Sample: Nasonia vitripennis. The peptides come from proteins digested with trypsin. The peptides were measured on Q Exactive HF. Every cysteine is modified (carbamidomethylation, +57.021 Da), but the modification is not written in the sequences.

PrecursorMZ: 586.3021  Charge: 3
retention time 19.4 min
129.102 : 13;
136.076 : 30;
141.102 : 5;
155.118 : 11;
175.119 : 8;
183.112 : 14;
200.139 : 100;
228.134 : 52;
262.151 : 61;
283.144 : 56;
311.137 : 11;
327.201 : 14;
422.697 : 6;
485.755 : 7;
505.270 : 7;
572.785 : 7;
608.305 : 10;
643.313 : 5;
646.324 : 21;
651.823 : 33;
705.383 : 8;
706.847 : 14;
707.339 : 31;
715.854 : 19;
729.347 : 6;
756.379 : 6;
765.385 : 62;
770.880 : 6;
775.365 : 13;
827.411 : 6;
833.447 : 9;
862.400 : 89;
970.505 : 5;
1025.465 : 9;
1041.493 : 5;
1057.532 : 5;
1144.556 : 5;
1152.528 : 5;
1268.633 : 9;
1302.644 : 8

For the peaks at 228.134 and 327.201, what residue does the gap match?
A difference of 99.067 is observed; it matches valine (V), residue mass 99.068.

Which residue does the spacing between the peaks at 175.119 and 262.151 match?
The gap is 87.032, which matches serine (S), residue mass 87.032.

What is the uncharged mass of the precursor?
1755.884 Da = 3 × (m/z − 1.00728).

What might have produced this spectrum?
NIVQSASSHQSIKDSR
Chance of being right: 0.99
Next best: none

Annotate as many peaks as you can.
200.139 a2, 765.385 y14 2+, 262.151 y2, 228.134 b2, 651.823 y12 2+, 707.339 y13-NH3 2+, 715.854 y13 2+, 327.201 b3, 706.847 y13-H2O 2+, 608.305 y11 2+, 833.447 y7, 175.119 y1, 1302.644 y12, 705.383 y6, 572.785 y10 2+, 505.270 y4, 485.755 y8 2+, 756.379 y14-H2O 2+, 1057.532 y9, 1144.556 y10, 970.505 y8, 643.313 y12-NH3 2+
Likely interfering peptide: FYSESNQAAR, charge 2, m/z 586.77; its peaks: 311.137 b2, 646.324 y6, 775.365 y7, 862.400 y8, 1025.465 y9